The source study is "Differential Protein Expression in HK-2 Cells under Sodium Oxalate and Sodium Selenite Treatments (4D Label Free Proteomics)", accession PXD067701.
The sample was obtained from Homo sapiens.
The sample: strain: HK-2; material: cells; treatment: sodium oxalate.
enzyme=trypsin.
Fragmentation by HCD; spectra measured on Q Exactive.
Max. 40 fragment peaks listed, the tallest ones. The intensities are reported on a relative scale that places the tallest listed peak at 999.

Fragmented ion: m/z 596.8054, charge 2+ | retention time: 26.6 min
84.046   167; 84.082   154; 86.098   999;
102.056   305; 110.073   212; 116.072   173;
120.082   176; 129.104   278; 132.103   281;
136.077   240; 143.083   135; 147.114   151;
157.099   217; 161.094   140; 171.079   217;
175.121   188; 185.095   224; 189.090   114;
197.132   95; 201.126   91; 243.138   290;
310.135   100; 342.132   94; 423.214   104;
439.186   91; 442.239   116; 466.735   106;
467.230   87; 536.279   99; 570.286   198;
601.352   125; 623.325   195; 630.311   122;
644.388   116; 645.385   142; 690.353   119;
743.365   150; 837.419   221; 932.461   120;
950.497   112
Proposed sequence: SPLTHSPPDEL 0.99
Error: +16.0 ppm | Protein: Protein canopy homolog 3 (CNPY3, Q9BT09) | Precursor neutral mass: 1191.596 Da | Peptide ends: one end was not made by the enzyme | Stretches of unproven order: S1-P2, L3-S6, P7-D9
Peak identities:
132.103 y1
570.286 y5
185.095 b2
623.325 b6
932.461 b9
466.735 b9++
243.138 y2-H2O
157.099 a2
342.132 int. PDE
439.186 int. PPDE
84.046 immonium E-H2O
86.098 immonium L/I
102.056 immonium E
110.073 immonium H